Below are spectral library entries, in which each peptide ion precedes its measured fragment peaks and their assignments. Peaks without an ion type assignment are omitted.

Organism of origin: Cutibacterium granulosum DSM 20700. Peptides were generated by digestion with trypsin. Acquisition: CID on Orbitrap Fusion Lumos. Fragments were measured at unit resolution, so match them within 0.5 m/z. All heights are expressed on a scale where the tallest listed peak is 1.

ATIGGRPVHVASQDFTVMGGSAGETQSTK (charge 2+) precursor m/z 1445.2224
(556.38, 0.099) "b6"
(564.35, 0.166) "y5"
(724.53, 0.100) "a8"
(750.38, 0.261) "y7"
(752.63, 0.214) "b8"
(889.51, 0.120) "b9"
(960.64, 0.167) "a10"
(965.44, 0.306) "y10"
(988.64, 0.406) "b10"
(1022.57, 0.346) "y11"
(1059.60, 0.138) "b11"
(1153.51, 0.558) "y12"
(1154.53, 0.367) "y12 iso1"
(1252.64, 0.096) "y13"
(1302.65, 0.116) "y26^2"
(1353.69, 0.177) "y14"
(1354.76, 0.102) "y14 iso1"
(1371.86, 0.112) "b14-H2O"
(1389.79, 1.000) "b14"
(1390.68, 0.765) "b14 iso1"
(1482.74, 0.167) "y15-H2O"
(1500.81, 0.764) "y15"
(1501.80, 0.417) "y15 iso1"
(1536.88, 0.127) "b15"
(1615.80, 0.149) "y16"
(1619.96, 0.095) "b16-H2O"
(1736.99, 0.583) "b17"
(1737.97, 0.292) "b17 iso1"
(1831.00, 0.100) "y18"
(1840.04, 0.164) "a18"
(1868.11, 0.554) "b18"
(1869.02, 0.439) "b18 iso1"
(1901.90, 0.111) "y19"
(1925.08, 0.270) "b19"
(1926.10, 0.233) "b19 iso1"
(1982.04, 0.114) "b20"
(1982.98, 0.154) "y20-H2O"
Probability correct: 90%